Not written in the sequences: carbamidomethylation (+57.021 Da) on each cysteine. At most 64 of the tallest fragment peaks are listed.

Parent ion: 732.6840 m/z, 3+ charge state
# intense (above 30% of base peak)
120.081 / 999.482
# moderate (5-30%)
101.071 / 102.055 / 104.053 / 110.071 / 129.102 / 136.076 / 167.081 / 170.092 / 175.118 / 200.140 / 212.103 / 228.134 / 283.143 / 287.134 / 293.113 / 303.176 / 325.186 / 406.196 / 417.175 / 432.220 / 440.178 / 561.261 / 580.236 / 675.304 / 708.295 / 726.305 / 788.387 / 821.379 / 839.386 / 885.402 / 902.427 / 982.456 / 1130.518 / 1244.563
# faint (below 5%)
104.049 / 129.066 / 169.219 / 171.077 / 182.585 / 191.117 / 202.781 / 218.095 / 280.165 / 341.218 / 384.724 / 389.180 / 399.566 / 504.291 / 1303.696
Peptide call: QSAFYEILNMPNLNEEQR [very strong, 99%]
Formula: C95H146N26O32S
Error: -0.7 ppm
Share of listed intensity explained: 83%
Bond coverage: 13 of 17
Source protein: Immunoglobulin G-binding protein A (spa, P38507)
Location: 105-122
Taxon: Staphylococcus aureus
Annotated peaks:
  101.07 a1
  102.06 E immonium
  104.05 M immonium
  120.08 F immonium
  136.08 Y immonium
  175.12 y1
  200.14 internal LN-28
  212.10 internal PN
  228.13 internal LN
  287.13 b3
  293.11 internal YE
  303.18 y2
  325.19 internal PNL
  341.22 internal ILN
  406.20 internal YEI
  417.18 b4-17
  432.22 y3
  440.18 internal FYE
  561.26 y4
  580.24 b5-17
  675.30 y5
  708.30 b6-18
  726.31 b6
  788.39 y6
  821.38 b7-18
  839.39 b7
  885.40 y7-17
  902.43 y7
  982.46 y8-17
  999.48 y8
  1130.52 y9
  1244.56 y10

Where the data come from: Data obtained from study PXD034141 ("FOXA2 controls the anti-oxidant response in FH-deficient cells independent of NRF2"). The sample under study is from Mus musculus. Sample conditions: strain: Fh1-/- clone 1 cell line; material: cells; genotype: Fh1 knockout; time: 48 hours culture; extract: RIME immunoprecipitation, on-bead tryptic digest. Proteins were cut into peptides with trypsin. The instrument was Q Exactive HF, and the fragmentation method was HCD.